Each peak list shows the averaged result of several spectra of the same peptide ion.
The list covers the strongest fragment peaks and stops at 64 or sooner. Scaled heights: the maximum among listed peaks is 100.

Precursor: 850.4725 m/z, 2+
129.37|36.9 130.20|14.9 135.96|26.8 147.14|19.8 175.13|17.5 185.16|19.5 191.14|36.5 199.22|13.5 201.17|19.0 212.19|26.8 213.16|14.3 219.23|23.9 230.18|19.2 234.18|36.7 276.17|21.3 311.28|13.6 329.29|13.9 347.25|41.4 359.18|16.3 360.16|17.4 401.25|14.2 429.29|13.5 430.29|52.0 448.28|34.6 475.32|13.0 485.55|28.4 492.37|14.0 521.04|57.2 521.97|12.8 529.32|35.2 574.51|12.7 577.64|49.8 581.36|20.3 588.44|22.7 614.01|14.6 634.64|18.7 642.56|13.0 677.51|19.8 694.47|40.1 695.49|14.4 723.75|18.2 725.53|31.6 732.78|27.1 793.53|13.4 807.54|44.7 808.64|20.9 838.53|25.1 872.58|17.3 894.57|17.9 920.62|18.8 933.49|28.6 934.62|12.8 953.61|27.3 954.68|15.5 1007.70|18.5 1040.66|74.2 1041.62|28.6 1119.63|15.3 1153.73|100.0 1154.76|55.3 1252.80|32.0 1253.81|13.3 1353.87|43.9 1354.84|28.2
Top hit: AFQTVLSDIHQIISK - confident, 99%
PTMs: none
Formula: C77H126N20O23
Calculated monoisotopic mass: 1698.9305 Da
Matched intensity: 57%
Backbone bonds with an ion: 11 of 14
Order taken from the database: A1-F2, Q11-I13
Peak annotations:
y1	147.14
a2	191.14
b2-H2O	201.17
b2	219.23
y2	234.18
y3-H2O or b3-H2O	329.29
y3 or b3	347.25
b4-H2O	430.29
b4	448.28
y9^2	521.04
b5-H2O	529.32
y10^2	577.64
y5	588.44
b6-H2O	642.56
y12^2 or b12^2	677.51
y6	725.53
y7	838.53
y8	953.61
y8 isotope	954.68
y9	1040.66
y9 isotope	1041.62
y10	1153.73
y10 isotope	1154.76
y11	1252.80
y11 isotope	1253.81
y12	1353.87
y12 isotope	1354.84

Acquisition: Biological source: Zea mays. Precursors were fragmented using HCD. MS2 resolution: low (0.5 m/z tolerance).